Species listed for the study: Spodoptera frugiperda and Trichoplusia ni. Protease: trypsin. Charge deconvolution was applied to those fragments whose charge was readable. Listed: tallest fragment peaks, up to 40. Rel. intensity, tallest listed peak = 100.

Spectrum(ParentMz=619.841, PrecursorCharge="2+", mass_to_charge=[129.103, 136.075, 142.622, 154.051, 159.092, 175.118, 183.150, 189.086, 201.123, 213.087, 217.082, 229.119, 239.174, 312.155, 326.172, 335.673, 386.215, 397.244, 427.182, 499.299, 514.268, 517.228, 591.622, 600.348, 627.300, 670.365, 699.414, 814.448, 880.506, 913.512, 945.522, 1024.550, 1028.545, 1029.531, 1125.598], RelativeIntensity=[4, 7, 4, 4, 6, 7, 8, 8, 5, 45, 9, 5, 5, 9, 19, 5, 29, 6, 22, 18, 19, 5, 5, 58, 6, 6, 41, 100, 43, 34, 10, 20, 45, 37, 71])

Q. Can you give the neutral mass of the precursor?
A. The neutral mass is 1237.667 Da, from (m/z − 1.00728) × 2.

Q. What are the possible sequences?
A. LPDVDVTLPNR
Probability: 99%

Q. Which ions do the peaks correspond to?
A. y1 at 175.12, a2 at 183.15, internal-VT at 201.12, internal-PD at 213.09, internal-PDV at 312.16, b3 at 326.17, y3 at 386.22, internal-PDVD at 427.18, y4 at 499.30, y5 at 600.35, internal-PDVDVT at 627.30, y6 at 699.41, y7 at 814.45, y8 at 913.51, y9 at 1028.55, y10 at 1125.60

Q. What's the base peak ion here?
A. The ion y7 accounts for m/z 814.448: the last 7 residues (DVTLPNR), charge 1+.

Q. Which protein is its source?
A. SFRICE_022769 (LOC118276182, A0A2H1VLQ9, Spodoptera frugiperda), residues 1209 to 1219; number of other genes with the same peptide: 1.

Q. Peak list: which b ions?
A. b3.